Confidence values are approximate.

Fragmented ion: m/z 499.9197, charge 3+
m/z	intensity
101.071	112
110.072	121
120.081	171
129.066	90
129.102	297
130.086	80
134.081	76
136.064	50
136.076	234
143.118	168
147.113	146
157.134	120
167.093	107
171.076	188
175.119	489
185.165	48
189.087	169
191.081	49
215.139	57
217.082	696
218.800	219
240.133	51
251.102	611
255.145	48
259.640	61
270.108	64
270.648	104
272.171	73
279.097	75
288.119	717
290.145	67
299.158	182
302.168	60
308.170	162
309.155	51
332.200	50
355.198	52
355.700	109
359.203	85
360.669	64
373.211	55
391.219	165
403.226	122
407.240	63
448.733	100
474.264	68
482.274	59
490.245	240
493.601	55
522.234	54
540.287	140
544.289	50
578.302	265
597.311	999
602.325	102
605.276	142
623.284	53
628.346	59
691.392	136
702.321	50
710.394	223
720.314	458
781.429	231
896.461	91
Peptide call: LH(+57.02)VGNISPTC(+57.02)TNK, 0.20 / (+57.02)-LHVGNISPTC(+57.02)TNK, 0.20
Fragment ions for the first candidate:
immonium H	110.072
y1-H2O+	129.102
y1-NH3+	130.086
y1+	147.113
b2+	308.170
y6++	360.669
b3+	407.240
y4+	522.234
b5+	578.302
y5-H2O+	605.276
y5+	623.284
b6+	691.392
y6-H2O+	702.321

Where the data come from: The sample comes from Homo sapiens. The protein sample was treated with trypsin for digestion. MS2 spectra: HCD, acquired on Q Exactive HF.